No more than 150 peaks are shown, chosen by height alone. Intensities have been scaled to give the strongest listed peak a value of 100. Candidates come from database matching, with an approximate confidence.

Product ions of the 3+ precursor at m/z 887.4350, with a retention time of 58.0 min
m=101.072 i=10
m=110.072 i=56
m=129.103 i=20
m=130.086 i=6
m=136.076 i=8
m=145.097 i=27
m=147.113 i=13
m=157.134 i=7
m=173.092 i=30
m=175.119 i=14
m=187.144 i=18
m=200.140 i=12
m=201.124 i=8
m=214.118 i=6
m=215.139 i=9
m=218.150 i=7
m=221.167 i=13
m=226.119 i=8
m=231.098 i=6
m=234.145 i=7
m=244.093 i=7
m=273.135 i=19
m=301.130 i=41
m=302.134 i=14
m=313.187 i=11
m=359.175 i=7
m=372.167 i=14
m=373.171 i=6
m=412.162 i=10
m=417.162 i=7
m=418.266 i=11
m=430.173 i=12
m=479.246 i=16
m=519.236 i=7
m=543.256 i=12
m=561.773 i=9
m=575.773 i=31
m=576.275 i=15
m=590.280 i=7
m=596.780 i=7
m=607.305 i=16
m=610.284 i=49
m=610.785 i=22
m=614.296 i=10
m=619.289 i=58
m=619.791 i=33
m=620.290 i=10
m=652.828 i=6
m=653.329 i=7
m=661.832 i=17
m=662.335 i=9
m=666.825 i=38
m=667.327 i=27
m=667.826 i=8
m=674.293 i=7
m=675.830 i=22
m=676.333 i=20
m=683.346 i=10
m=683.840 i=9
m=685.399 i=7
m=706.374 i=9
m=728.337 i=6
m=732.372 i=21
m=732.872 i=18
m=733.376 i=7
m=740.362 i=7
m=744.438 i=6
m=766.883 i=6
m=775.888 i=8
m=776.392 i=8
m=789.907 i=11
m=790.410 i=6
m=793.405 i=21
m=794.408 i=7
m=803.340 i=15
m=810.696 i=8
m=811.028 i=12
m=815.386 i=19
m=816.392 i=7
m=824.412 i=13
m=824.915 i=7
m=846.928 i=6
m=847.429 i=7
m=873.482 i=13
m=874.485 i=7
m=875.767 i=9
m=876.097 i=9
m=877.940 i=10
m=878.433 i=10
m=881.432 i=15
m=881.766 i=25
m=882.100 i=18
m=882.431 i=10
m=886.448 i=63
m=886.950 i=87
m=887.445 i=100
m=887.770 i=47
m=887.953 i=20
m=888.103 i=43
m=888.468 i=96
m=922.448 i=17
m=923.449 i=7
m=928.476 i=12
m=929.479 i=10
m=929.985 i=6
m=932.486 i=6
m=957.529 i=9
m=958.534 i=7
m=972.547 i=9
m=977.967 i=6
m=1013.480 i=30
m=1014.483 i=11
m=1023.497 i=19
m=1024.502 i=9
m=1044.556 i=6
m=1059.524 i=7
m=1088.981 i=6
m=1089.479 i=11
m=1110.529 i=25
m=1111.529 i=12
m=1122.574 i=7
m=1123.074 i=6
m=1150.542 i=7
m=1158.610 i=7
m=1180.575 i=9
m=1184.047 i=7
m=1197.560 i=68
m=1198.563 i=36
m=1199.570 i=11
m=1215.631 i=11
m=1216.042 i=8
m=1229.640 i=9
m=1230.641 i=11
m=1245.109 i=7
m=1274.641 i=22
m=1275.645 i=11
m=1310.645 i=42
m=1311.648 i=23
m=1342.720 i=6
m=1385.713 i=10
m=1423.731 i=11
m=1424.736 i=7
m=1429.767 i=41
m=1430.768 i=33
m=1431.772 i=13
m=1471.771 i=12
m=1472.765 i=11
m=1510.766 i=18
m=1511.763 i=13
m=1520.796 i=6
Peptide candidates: {"TAEDKEEPLHSIISSTESVQGSTSK": "near certain, 99%"}
Modified residues: none; Formula: C110H182N30O46; Matched intensity: 48%; Cleavages seen: 19 of 24; Protein match: Heat shock protein 75 kDa, mitochondrial (TRAP1, Q12931); Residues: 63-87; Species: Homo sapiens; Neutral mass: 2659.283 Da; Order not shown by the fragments: T1-A2, E3-D4, P8-L9, G21-T23
Fragment ions: imm Q (101.072), imm H (110.072), y1-H2O (129.103), y1-NH3 (130.086), a2 (145.097), y1 (147.113), b2 (173.092), SI internal (201.124), TE internal (231.098), y2 (234.145), b5^2 (273.135), EDK internal (373.171), b4 (417.162), y5 (479.246), b10^2 (575.773), b10^2+i (576.275), y6-NH3 (590.280), y6 (607.305), b11-H2O^2 (610.284), b11-H2O^2+i (610.785), b11^2 (619.289), b11^2+i (619.791), b11^2+2i (620.290), b12-H2O^2 (666.825), b12-H2O^2+i (667.327), b12-H2O^2+2i (667.826), b6 (674.293), b12^2 (675.830), b12^2+i (676.333), y7 (706.374), b13^2 (732.372), b13^2+i (732.872), b13^2+2i (733.376), b14-H2O^2 (766.883), b14^2 (775.888), b14^2+i (776.392), y8 (793.405), y8+i (794.408), b7 (803.340), y16^2 (824.412), y16^2+i (824.915), precursor-H2O^3 (881.432), precursor-H2O^3+i (881.766), precursor-H2O^3+2i (882.100), precursor-H2O^3+3i (882.431), y9 (922.448), y9+i (923.449), b18^2 (977.967), b9 (1013.480), b9+i (1014.483), y10 (1023.497), y10+i (1024.502), y11 (1110.529), y11+i (1111.529), y21^2 (1122.574), y21^2+i (1123.074), b10 (1150.542), y12 (1197.560), y12+i (1198.563), y12+2i (1199.570), y13 (1310.645), y13+i (1311.648), y14 (1423.731), y14+i (1424.736), y15 (1510.766), y15+i (1511.763)

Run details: This one is from Homo sapiens. Sample conditions: material: bladder tissue; method: LC-MS/MS, Q Exactive HF. Spectra were acquired by HCD fragmentation.